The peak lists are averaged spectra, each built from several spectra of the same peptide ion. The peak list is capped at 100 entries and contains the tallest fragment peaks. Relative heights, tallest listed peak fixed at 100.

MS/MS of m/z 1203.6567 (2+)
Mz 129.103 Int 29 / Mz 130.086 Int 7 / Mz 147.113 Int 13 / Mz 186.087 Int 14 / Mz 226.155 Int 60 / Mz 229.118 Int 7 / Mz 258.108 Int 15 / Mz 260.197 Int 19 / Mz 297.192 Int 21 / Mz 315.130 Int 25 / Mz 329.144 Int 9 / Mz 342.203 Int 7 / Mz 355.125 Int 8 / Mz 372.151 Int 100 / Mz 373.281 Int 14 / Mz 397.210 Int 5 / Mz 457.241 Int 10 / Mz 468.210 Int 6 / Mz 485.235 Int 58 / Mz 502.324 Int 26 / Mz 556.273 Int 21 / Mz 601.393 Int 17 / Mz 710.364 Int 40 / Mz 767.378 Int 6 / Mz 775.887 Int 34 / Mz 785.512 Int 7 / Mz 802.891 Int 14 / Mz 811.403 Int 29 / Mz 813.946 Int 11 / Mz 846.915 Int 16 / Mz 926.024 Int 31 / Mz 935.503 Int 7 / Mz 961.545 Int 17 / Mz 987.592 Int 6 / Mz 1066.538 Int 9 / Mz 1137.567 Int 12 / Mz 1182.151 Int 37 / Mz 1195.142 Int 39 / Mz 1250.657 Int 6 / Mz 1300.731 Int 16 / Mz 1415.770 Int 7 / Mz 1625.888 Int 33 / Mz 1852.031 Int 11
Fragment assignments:
147.113: y1
260.197: y2
373.281: y3
502.324: y4
601.393: y5
785.512: y7
987.592: y9
1300.731: y12
1625.888: y15
926.024: y17++
961.545: y18++
186.087: b2
315.130: b3
372.151: b4
485.235: b5
556.273: b6
710.364: b14++
775.887: b15++
811.403: b16++
846.915: b17++
129.103: y1-H2O
130.086: y1-NH3
767.378: b15-NH3++
802.891: b16-NH3++
457.241: a5
1195.142: p-NH3++
226.155: int. PK
229.118: int. LD
258.108: int. AEG
297.192: int. APK
342.203: int. LVE
397.210: int. PLDA
Shortlist: {"[Carbamyl]-AAEGIAPKPLDANQMAALVELLK": "almost certain"}
Theoretical neutral mass: 2405.2988 Da
Share of listed intensity explained: 86%
Protein's organism: Escherichia coli
Stretches of unproven order: A1-A2, P7-K8, P9-D11, A12-Q14

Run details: Source species: Escherichia coli. Ion dissociation was performed by HCD.